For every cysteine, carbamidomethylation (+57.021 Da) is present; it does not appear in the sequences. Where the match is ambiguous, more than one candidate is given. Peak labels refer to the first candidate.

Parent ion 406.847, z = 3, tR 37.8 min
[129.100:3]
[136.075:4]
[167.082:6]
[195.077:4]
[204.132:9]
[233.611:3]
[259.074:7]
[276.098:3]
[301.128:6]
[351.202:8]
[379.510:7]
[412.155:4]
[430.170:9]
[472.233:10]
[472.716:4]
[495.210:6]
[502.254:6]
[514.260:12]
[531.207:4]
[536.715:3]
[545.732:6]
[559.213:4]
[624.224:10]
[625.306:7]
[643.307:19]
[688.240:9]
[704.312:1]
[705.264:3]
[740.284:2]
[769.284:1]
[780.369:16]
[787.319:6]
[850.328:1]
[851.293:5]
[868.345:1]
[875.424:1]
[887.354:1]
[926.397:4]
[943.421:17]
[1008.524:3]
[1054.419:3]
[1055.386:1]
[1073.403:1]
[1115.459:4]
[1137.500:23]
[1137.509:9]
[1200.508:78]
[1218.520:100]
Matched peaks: y2 +GK = 204.132; y3 +F = 351.202; y4 +Y = 514.260; y5 +E = 643.307; y6 +H = 780.369; y7 +Y = 943.421; y8^2 +M[Oxidation] = 545.732; b2 +QM[Oxidation] = 276.098; b5 +YHE = 705.264; b6 +Y = 868.345; b8^2 +FG = 536.715; y1-18 = 129.100; y5-18 = 625.306; y7-17 = 926.397; b2-17 = 259.074; b5-17 = 688.240; b6-18 = 850.328; b6-17 = 851.293; b8-18 = 1054.419; b8-17 = 1055.386; parent = 1218.520; int(YHE) = 430.170; imm(Y) = 136.075
Candidates, best first:
  QM[Oxidation]YHEYFGK - secure
Modified residues: oxidation on M2; Share of listed intensity explained: 55%; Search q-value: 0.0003; Protein match: Annexin (D915_002889, A0A4E0RFB1); Taxon: Fasciola hepatica; Residues the ladder does not order: none

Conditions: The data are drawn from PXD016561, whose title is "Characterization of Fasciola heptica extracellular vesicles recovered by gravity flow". Source organism: Fasciola hepatica. Experimental condition: material: extracellular vesicles from excretory-secretory products; time: adult stage, 5 h culture; extract: gravity flow dialysis isolation. Proteins were proteolysed with trypsin.